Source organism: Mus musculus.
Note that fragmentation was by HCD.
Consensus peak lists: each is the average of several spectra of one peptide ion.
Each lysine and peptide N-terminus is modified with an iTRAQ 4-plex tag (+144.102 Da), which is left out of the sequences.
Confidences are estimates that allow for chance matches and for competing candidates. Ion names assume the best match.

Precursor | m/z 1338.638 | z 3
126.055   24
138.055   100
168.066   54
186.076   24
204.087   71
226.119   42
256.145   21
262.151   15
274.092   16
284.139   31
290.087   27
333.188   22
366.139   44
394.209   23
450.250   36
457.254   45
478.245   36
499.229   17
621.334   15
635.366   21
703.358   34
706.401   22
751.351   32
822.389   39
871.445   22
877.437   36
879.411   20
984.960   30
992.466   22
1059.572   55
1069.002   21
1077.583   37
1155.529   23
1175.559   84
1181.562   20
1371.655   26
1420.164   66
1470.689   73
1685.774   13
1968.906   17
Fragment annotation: {"y(2)+": 262.151, "y(3)+": 333.188, "y(8)+": 877.437, "y(9)+": 992.466, "y(10)+": 1155.529, "y(13)+": 1470.689, "y(15)+": 1685.774, "y(17)+": 1968.906, "y(17)++": 984.960, "y(19)++": 1069.002, "y(21)++": 1181.562, "y(24)++": 1371.655, "y(25)++": 1420.164, "b(6)+": 751.351, "b(7)+": 822.389, "b(8)+": 879.411, "b(11)+": 1175.559, "b(4)-H3PO4+": 457.254, "b(11)-H3PO4+": 1077.583, "internal-QP": 226.119, "internal-PW-CO": 256.145, "internal-PW": 284.139, "internal-PAQP": 394.209, "internal-PPPW": 478.245, "internal-PWSQ": 499.229, "internal-PPPWPQ": 703.358}
Candidates, best first:
#1 GVSS[Phospho]PVAGPAQPPPWPQPAPWSQPAFYDSSEQIASR [likely]
#2 GVS[Phospho]SPVAGPAQPPPWPQPAPWSQPAFYDSSEQIASR [unlikely]
Source protein: Synaptopodin-2 (Synpo2, Q91YE8); Protein positions: 627-662; Protein's organism: Mus musculus